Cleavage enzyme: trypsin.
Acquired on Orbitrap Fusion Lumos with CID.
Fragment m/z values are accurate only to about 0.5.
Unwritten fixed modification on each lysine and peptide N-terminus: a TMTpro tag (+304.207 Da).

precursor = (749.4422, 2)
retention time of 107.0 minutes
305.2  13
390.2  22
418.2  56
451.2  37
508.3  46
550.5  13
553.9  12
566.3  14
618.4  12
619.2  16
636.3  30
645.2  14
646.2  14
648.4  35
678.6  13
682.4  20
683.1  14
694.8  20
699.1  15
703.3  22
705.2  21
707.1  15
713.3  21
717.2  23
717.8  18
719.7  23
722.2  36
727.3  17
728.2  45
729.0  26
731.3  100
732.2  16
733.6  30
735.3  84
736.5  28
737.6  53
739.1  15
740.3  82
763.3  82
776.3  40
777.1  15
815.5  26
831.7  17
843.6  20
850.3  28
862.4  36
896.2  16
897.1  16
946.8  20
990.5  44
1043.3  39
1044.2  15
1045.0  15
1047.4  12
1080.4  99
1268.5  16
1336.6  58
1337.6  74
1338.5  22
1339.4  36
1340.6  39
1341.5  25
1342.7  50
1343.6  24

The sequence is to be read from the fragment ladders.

Precursor m/z = 749.4422, charge = 2+, neutral mass = 1496.870 Da.

Reading the y ions from the C-terminus, with water plus a proton (19.018) as the start:
y1 451.2: +432.2 = K(+304.21)
y2 508.3: +57.1 = G
y3 636.3: +128.0 = Q
y4 735.3: +99.0 = V
y5 850.3: +115.0 = D
y7 1080.4: +230.1 = a gap that could be D + D, or E + T, or M + V
From the last y ion up to MH+: 417.5 = L/I with the terminal +304.21

b series | from N-terminus | start H+ (1.007):
b1 418.2: +417.2 = L/I with the terminal +304.21
b3 648.4: +230.2 = a gap that could be D + D, or E + T, or M + V
b4 763.3: +114.9 = D
b5 862.4: +99.1 = V
b6 990.5: +128.1 = Q
b7 1047.4: +56.9 = G
How far from the last b ion to MH+ minus water? 432.5 = K(+304.21)

Partial sequence: L[230.2 Da]DVQGK. Read L as L or I.

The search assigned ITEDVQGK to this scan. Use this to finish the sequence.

The gap of 230.2 is TE, calculated 230.090.
Its calculated mass is 1496.870 Da, and the precursor gives 1496.870.

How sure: 99%
Peak assignments: 1080.4 = y7, 735.3 = y4, 740.3 = prec-H2O(2+), 763.3 = b4, 418.2 = b1, 508.3 = y2, 990.5 = b6, 451.2 = y1, 862.4 = b5, 648.4 = b3, 636.3 = y3, 850.3 = y5, 390.2 = a1, 619.2 = y3-NH3, 1047.4 = b7, 618.4 = y3-H2O